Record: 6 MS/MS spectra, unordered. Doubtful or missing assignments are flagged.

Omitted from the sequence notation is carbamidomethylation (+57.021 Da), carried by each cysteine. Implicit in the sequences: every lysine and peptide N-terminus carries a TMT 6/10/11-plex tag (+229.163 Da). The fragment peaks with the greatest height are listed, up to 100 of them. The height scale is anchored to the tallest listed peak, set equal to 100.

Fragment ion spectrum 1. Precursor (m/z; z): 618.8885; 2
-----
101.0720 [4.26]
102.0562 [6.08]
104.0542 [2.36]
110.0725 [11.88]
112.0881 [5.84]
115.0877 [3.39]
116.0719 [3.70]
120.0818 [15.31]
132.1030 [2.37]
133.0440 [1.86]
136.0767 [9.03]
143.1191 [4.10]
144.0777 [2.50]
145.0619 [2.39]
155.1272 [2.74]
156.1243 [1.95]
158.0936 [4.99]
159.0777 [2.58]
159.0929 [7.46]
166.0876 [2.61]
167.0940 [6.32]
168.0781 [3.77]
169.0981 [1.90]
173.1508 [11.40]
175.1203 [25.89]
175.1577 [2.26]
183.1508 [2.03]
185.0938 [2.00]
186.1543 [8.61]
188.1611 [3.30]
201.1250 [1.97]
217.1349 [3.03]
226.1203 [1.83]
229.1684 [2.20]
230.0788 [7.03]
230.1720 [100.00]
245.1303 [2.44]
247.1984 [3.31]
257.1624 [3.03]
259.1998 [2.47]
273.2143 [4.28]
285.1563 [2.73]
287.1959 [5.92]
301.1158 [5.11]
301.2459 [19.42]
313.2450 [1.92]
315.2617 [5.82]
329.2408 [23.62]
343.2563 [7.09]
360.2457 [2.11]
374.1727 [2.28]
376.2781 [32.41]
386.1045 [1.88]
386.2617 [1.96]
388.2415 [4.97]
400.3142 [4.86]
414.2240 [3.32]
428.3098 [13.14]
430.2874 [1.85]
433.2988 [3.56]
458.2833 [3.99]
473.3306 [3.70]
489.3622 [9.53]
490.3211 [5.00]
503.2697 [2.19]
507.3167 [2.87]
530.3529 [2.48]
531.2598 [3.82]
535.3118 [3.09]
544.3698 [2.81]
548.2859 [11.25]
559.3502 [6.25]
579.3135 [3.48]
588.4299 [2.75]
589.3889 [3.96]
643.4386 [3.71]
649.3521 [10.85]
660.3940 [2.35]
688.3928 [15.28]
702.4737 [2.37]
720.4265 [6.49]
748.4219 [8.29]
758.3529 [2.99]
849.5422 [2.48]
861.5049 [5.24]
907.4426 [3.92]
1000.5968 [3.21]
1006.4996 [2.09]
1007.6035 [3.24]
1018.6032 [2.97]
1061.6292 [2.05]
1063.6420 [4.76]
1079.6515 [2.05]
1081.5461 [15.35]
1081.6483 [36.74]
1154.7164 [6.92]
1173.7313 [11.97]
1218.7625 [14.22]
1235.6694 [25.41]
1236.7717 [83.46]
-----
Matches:
- GTFNVLK 80%
Peaks accounted for:
mz,ion
120.0818,imm F
230.1720,whole tag
259.1998,a1
287.1959,b1
360.2457,a2
376.2781,y1
388.2415,b2
489.3622,y2
507.3167,a3
535.3118,b3
588.4299,y3
649.3521,b4
702.4737,y4
720.4265,a5
748.4219,b5
849.5422,y5
861.5049,b6
1236.7717,p

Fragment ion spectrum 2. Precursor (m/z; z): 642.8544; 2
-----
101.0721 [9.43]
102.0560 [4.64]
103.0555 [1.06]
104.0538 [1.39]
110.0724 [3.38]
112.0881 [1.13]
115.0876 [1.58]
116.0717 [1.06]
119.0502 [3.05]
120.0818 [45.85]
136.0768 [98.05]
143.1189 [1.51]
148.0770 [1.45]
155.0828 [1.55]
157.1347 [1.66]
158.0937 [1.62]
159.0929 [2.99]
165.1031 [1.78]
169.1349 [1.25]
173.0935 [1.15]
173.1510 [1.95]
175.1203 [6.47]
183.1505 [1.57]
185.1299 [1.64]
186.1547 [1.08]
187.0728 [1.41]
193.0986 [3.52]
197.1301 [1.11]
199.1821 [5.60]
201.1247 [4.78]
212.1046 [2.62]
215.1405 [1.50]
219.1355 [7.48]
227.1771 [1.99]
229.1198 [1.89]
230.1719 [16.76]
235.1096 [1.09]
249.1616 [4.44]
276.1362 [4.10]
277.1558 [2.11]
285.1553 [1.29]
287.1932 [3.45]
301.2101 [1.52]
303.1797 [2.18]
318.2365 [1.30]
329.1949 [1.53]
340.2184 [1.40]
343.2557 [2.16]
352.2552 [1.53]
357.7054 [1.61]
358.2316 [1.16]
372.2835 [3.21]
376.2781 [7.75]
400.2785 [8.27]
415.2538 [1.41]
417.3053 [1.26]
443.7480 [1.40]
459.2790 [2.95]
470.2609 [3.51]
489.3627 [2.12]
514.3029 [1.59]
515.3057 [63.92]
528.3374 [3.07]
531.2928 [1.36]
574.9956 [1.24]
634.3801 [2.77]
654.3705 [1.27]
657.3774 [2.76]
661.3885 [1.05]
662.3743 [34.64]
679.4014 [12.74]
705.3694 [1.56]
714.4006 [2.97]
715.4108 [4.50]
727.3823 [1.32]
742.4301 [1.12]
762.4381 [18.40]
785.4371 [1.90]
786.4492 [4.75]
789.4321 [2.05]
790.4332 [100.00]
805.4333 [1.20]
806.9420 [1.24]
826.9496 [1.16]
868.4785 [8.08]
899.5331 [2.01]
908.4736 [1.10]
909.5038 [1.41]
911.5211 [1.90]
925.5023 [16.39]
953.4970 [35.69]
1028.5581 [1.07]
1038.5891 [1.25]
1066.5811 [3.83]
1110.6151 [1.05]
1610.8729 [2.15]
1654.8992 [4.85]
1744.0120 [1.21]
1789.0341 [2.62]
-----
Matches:
- GIDFQYLLS 99%
Peaks accounted for:
mz,ion
101.0721,imm Q
120.0818,imm F
136.0768,imm Y
199.1821,int LL-CO
201.1247,y2-H2O
219.1355,y2
227.1771,int LL
229.1198,int ID
230.1719,whole tag
249.1616,int YL-CO
276.1362,int FQ
277.1558,int YL
287.1932,b1
372.2835,a2
400.2785,b2
515.3057,b3
634.3801,a4
662.3743,b4
762.4381,a5
790.4332,b5
925.5023,a6
953.4970,b6
1038.5891,a7
1066.5811,b7

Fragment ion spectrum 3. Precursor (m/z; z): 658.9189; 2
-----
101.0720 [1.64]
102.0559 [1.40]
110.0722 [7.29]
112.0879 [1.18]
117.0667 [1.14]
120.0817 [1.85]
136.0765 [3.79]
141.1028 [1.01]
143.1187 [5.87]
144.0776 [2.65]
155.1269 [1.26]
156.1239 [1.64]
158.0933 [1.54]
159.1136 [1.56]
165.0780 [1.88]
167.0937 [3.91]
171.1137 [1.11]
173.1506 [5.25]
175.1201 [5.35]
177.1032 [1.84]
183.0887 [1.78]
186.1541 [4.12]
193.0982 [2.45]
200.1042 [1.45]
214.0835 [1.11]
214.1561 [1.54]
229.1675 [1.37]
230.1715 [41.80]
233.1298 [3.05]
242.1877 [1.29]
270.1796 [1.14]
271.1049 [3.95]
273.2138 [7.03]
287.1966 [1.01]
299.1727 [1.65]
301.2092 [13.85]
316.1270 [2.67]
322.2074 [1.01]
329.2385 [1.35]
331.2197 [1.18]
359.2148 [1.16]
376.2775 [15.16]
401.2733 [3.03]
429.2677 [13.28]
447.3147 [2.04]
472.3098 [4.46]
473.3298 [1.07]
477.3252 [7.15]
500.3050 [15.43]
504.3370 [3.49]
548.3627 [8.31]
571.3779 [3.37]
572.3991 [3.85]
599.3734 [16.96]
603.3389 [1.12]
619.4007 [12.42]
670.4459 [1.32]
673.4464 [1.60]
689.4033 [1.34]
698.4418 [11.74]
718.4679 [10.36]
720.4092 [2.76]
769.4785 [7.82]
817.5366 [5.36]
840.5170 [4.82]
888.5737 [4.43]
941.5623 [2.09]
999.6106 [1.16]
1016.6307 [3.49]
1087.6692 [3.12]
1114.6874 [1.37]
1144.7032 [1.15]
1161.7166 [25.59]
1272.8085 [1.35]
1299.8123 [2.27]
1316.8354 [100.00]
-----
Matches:
- AQAVVAATK 99%
Peaks accounted for:
mz,ion
101.0720,imm Q
230.1715,whole tag
270.1796,int AVV
273.2138,a1
299.1727,int QAV
301.2092,b1
376.2775,y1
401.2733,a2
429.2677,b2
472.3098,a3
477.3252,y2
500.3050,b3
548.3627,y3
571.3779,a4
599.3734,b4
619.4007,y4
670.4459,a5
698.4418,b5
718.4679,y5
769.4785,b6
817.5366,y6
840.5170,b7
888.5737,y7
941.5623,b8
999.6106,y8-NH3
1016.6307,y8
1316.8354,p

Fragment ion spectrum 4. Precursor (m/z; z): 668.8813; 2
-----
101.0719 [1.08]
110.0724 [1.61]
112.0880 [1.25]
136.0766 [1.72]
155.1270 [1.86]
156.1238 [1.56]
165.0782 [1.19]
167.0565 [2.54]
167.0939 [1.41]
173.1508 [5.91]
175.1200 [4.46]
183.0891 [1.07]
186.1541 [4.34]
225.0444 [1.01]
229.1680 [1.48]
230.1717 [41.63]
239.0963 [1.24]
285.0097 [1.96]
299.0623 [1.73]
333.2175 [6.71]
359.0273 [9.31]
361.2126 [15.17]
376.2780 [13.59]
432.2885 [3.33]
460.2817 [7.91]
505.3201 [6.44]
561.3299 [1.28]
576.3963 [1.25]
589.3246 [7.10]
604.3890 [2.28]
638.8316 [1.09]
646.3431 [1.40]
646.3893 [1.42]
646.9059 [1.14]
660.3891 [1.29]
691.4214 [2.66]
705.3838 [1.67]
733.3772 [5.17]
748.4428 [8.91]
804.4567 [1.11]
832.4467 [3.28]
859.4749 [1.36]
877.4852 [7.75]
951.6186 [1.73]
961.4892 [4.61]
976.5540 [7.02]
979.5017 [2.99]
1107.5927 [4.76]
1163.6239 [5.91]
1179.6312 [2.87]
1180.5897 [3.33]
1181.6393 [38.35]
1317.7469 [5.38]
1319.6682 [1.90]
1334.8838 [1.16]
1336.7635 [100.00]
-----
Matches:
- MVEGSVQ[+0.9840]K 99%
Peaks accounted for:
mz,ion
230.1717,whole tag
333.2175,a1
361.2126,b1
376.2780,y1
432.2885,a2
460.2817,b2
505.3201,y2
561.3299,a3
589.3246,b3
604.3890,y3
646.3431,b4
691.4214,y4
705.3838,a5
733.3772,b5
748.4428,y5
804.4567,a6
832.4467,b6
859.4749,y6-H2O
877.4852,y6
961.4892,b7
976.5540,y7
1336.7635,p

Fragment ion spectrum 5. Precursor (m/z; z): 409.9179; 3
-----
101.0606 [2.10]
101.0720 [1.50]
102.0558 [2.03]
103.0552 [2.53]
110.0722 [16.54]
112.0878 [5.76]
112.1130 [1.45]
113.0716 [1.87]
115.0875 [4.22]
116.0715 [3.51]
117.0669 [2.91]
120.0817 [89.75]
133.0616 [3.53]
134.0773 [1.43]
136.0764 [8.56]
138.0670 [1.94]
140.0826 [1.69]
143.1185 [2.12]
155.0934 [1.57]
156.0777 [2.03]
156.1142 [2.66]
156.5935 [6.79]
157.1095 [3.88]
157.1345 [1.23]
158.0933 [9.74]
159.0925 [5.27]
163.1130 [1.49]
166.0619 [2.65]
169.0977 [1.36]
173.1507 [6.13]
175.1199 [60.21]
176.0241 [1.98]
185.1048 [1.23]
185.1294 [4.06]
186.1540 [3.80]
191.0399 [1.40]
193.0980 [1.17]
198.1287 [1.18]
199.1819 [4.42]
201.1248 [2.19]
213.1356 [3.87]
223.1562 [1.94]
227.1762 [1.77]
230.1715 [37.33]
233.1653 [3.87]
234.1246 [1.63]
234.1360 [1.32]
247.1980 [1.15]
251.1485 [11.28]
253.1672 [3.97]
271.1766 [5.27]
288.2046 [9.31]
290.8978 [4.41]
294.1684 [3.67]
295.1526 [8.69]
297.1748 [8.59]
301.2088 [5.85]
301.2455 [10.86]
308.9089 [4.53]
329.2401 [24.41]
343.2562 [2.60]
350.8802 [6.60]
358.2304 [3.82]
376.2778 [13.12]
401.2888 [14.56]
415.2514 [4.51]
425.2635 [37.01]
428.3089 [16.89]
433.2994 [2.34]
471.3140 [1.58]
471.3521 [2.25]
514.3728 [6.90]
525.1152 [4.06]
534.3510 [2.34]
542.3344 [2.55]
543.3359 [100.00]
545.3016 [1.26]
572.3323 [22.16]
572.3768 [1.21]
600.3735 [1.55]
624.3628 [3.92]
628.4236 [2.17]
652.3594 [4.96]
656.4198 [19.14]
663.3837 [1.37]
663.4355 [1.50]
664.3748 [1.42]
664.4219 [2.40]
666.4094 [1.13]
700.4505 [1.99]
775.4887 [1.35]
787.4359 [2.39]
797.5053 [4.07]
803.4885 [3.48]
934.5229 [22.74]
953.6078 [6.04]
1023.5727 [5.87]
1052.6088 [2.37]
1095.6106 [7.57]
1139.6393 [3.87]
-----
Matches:
- VVDLFLHR 99%
Peaks accounted for:
mz,ion
110.0722,imm H
112.0878,imm R-NH3
120.0817,imm F
156.5935,y2++
157.1095,y1-H2O
158.0933,y1-NH3
175.1199,y1
213.1356,y3++
230.1715,whole tag
294.1684,y2-H2O
295.1526,y2-NH3
301.2455,a1
329.2401,b1
425.2635,y3
428.3089,b2
543.3359,b3
572.3323,y4
628.4236,a4
656.4198,b4
803.4885,b5

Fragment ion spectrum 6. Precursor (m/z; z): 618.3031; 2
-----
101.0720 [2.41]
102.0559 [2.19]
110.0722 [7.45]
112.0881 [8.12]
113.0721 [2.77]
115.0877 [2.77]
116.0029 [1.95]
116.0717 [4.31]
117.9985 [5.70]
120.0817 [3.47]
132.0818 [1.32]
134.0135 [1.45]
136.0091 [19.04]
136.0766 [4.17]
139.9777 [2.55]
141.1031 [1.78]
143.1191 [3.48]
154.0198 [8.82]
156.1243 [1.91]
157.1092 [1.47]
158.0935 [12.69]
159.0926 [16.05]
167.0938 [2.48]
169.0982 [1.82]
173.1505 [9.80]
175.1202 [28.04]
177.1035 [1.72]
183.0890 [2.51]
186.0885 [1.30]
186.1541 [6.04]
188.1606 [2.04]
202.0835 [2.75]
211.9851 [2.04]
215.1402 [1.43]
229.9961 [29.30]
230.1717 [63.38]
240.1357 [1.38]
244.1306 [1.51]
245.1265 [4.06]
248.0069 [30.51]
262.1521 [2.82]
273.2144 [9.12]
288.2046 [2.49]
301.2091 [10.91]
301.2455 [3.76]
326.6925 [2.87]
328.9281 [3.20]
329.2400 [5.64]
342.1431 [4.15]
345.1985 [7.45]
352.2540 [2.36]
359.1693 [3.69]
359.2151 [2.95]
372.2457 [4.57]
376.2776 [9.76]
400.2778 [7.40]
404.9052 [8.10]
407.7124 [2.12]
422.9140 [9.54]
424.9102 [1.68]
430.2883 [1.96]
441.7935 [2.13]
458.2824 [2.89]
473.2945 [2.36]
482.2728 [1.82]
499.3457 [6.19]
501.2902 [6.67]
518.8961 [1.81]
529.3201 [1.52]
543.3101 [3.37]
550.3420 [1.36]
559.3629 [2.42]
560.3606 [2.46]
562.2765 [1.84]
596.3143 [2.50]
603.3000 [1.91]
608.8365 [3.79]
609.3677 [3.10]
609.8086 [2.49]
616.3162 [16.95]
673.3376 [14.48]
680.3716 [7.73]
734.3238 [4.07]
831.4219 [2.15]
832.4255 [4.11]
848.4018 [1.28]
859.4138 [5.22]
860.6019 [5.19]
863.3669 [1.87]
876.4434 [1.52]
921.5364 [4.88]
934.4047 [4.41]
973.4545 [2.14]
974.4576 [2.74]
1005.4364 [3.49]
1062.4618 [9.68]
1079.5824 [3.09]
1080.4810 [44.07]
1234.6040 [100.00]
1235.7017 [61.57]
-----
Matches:
- AAEDGWNSR at M+1 99%
Peaks accounted for:
mz,ion
102.0559,imm E
112.0881,imm R-NH3
157.1092,y1-H2O
158.0935,y1-NH3
159.0926,imm W
175.1202,y1
230.1717,whole tag
245.1265,y2-NH3
262.1521,y2
273.2144,a1
301.2091,b1
359.1693,y3-NH3
372.2457,b2
473.2945,a3
501.2902,b3
562.2765,y4
616.3162,b4
673.3376,b5
734.3238,y6
831.4219,a6
832.4255,a6 isotope
859.4138,b6
863.3669,y7
934.4047,y8
973.4545,b7
974.4576,b7 isotope
1234.6040,p

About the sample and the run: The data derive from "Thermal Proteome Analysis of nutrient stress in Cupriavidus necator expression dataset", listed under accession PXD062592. This sample is of Cupriavidus necator H16 origin. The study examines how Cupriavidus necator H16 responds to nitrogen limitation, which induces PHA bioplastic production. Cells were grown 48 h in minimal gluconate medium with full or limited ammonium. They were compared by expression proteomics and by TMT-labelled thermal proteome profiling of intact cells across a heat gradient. For digestion, trypsin was used. The data come from Q Exactive. These are deconvoluted peaks, so an ion of higher charge, the precursor included, can appear at its 1+ m/z.